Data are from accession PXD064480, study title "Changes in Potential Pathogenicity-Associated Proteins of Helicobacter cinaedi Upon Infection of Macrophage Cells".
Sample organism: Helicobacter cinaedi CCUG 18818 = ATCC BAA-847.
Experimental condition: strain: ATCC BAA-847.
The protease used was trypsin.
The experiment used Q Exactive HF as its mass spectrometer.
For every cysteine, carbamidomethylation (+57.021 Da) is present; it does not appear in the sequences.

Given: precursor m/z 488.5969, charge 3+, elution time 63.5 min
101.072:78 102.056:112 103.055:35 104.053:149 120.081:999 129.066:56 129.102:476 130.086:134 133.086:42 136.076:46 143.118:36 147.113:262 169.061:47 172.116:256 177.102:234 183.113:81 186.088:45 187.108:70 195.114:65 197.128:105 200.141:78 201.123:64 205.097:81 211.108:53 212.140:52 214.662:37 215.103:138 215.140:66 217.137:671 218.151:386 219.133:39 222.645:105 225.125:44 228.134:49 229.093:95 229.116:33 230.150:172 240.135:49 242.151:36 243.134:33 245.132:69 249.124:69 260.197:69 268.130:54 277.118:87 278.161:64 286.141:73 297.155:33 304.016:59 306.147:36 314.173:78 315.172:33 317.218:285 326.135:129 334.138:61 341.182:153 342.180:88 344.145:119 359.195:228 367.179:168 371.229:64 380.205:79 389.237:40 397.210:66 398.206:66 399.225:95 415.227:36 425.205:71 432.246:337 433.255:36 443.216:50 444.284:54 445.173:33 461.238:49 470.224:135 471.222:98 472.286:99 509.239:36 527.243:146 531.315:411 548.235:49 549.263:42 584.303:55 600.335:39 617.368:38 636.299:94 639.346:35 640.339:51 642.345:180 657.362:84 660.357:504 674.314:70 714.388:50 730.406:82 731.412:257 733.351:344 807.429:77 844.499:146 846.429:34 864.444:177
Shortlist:
- TKEIQGFEVDVAK, 99%
Molecular formula: C65H106N16O22
Monoisotopic mass: 1462.7668 Da
Precursor error: +1.4 ppm
Share of listed intensity explained: 51%
Bond coverage: 11 of 12
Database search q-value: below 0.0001
Species: Helicobacter cinaedi
Observed mass: 1462.769 Da
Order not fixed by the main ion series: T1-K2
Assignments: 147.113 -> y1, 218.151 -> y2, 317.218 -> y3, 432.246 -> y4, 531.315 -> y5, 660.357 -> y6, 807.429 -> y7, 864.444 -> y8, 230.150 -> b2, 359.195 -> b3, 472.286 -> b4, 600.335 -> b5, 657.362 -> b6, 129.102 -> y1-18, 130.086 -> y1-17, 200.141 -> y2-18, 201.123 -> y2-17, 642.345 -> y6-18, 846.429 -> y8-18, 212.140 -> b2-18, 341.182 -> b3-18, 639.346 -> b6-18, 640.339 -> b6-17, 444.284 -> a4, 286.141 -> int(DVA), 314.173 -> int(VDV), 326.135 -> int(EVD-18), 334.138 -> int(GFE), 344.145 -> int(EVD), 371.229 -> int(KEI), 443.216 -> int(EVDV), 101.072 -> Q immonium, 102.056 -> E immonium, 120.081 -> F immonium